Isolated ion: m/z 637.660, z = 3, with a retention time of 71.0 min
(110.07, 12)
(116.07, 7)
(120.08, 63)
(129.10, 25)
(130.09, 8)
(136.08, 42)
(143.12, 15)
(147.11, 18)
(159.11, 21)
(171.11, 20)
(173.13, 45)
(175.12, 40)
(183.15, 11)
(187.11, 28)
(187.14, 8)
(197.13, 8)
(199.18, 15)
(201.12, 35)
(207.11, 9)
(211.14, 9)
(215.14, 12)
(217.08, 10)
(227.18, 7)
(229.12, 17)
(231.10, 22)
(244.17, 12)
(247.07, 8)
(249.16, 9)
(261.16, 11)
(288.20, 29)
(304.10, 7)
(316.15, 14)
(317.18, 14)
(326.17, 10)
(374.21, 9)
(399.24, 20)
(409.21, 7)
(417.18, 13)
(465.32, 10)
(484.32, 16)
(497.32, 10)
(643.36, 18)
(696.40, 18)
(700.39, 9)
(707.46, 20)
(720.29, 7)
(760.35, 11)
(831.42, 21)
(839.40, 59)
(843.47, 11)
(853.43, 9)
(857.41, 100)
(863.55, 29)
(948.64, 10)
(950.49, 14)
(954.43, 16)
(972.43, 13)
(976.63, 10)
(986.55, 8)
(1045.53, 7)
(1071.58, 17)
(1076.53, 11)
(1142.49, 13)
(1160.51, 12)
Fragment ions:
231.10 → y2
497.32 → b4
707.46 → b6
863.55 → b8
948.64 → a9
976.63 → b9
ID: RLNIPIVGIVDTNC(+57.02)DPD 75%
Measured neutral mass: 1909.958 Da

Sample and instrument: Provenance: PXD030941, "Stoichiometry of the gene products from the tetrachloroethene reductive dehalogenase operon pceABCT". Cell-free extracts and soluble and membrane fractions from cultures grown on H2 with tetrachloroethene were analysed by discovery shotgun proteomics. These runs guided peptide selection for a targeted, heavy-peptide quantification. The protein sample was treated with trypsin for digestion. Instrument used: Orbitrap Exploris 480.